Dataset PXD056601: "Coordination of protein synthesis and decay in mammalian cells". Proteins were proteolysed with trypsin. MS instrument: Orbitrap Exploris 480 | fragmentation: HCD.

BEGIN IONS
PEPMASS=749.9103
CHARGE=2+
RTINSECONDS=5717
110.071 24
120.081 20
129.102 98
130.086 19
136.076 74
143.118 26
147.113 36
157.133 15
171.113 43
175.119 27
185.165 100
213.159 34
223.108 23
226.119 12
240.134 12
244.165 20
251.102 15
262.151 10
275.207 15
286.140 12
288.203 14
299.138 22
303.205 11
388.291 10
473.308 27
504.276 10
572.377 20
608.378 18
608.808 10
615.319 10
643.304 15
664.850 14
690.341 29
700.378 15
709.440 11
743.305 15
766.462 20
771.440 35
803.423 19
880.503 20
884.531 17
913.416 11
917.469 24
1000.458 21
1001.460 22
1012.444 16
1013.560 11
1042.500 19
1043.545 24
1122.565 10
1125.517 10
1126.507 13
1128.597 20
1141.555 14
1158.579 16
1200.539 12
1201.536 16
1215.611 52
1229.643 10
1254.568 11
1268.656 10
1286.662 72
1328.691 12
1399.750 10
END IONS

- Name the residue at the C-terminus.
  Residue: lysine (K).

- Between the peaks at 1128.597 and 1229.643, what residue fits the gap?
  Spacing 101.046 -> threonine (T), residue mass 101.048.

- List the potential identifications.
  VLGTDELYGYLKK
Match probability: 99%

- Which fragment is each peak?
  129.102 = y(1)-H2O | 130.086 = y(1)-NH3 | 136.076 = immonium Y | 147.113 = y(1) | 185.165 = a(2) | 213.159 = b(2) | 275.207 = y(2) | 388.291 = y(3) | 608.378 = y(5) | 615.319 = y(10)(2+) | 700.378 = y(12)(2+) | 771.440 = y(6) | 884.531 = y(7) | 1013.560 = y(8) | 1128.597 = y(9) | 1229.643 = y(10) | 1268.656 = y(11)-H2O | 1286.662 = y(11) | 1399.750 = y(12)
Apparently also in the isolation window: RLDEELEDAEKNLGESEIR [z=3] - 175.119 = y(1) | 288.203 = y(2) | 504.276 = y(4) | 643.304 = b(5) | 690.341 = y(6) | 803.423 = y(7) | 917.469 = y(8) | 1000.458 = b(8) | 1200.539 = b(10)